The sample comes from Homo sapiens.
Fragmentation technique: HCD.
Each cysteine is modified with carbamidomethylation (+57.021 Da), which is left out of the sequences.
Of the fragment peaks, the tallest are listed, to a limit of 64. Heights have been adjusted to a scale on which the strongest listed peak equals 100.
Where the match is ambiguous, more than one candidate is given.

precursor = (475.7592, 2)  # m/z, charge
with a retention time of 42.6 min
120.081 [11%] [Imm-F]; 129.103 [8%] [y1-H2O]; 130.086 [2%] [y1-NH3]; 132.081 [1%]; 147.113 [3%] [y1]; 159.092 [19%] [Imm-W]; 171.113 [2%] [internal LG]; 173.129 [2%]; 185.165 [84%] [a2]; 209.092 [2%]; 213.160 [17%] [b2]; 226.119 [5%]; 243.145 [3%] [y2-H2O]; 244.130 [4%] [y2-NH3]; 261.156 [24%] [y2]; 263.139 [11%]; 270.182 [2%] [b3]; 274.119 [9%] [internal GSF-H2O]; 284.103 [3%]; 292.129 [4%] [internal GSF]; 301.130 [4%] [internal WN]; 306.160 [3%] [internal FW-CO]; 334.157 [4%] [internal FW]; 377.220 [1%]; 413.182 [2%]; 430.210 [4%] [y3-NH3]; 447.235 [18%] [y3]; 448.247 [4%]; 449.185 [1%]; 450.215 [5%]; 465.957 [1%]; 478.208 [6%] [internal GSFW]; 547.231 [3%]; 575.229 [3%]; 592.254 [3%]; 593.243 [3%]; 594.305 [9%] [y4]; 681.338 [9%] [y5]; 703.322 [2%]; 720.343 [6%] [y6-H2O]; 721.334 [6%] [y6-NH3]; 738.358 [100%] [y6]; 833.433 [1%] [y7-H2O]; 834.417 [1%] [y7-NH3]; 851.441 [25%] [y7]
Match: VLGSFWNK
Probability correct: 0.99
Mods: none; Chemical formula: C46H67N11O11; Calculated monoisotopic mass: 949.5022 Da; Precursor mass error: +1.8 ppm; Cleavages seen: 7 of 7; Protein: Protein WFDC9 (WFDC9, Q8NEX5); Species: Homo sapiens; Measured neutral mass: 949.504 Da; Order not fixed by the main ion series: none